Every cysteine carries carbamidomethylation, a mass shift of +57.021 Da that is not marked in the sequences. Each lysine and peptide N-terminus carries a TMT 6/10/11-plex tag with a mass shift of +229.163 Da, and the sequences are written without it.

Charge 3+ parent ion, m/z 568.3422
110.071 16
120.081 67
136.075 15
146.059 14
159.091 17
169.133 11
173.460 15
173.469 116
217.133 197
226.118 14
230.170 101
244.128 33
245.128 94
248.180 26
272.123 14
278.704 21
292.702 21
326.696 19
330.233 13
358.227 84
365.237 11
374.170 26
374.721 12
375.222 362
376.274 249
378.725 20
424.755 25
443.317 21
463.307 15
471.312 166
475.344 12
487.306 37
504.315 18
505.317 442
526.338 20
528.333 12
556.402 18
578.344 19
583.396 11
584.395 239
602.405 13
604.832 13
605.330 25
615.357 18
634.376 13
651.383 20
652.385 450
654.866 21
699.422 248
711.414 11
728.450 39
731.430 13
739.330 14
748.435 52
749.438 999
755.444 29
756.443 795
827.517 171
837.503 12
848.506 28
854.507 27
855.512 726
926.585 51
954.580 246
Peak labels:
y1	376.274
y2	505.317
y3	652.385
y3++	326.696
y4	749.438
y4++	375.222
y5	848.506
y5++	424.755
b1	358.227
b2	471.312
b3	584.395
b4	699.422
b5	756.443
b6	855.512
b7	954.580
y2-H2O	487.306
y3-H2O	634.376
y4-H2O	731.430
b6-H2O	837.503
a1	330.233
a2	443.317
a3	556.402
a5	728.450
a6	827.517
a7	926.585
internal-PF-CO	217.133
internal-PF	245.128
internal-N[Deamidated]GV	272.123
internal-PFE	374.170
Imm-F	120.081
tag ion	230.170
Likeliest peptide: QLIN[Deamidated]GVVPFEK
Certainty: 99%
Other contenders: n/a
Cleavages seen: 10 of 10 | Neutral mass: 1702.005 Da

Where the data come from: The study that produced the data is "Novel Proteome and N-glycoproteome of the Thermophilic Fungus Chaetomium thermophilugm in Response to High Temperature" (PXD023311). Derived from Thermochaetoides thermophila. Recorded for this sample: strain: CGMCC 3.17990; material: mycelium; medium: CCM medium; time: 3 days growth; temperature: 30, 50 and 55 °C mixed in one TMT set; fraction: 6. Digestion protease: trypsin. Fragmentation by HCD; spectra measured on Q Exactive Plus.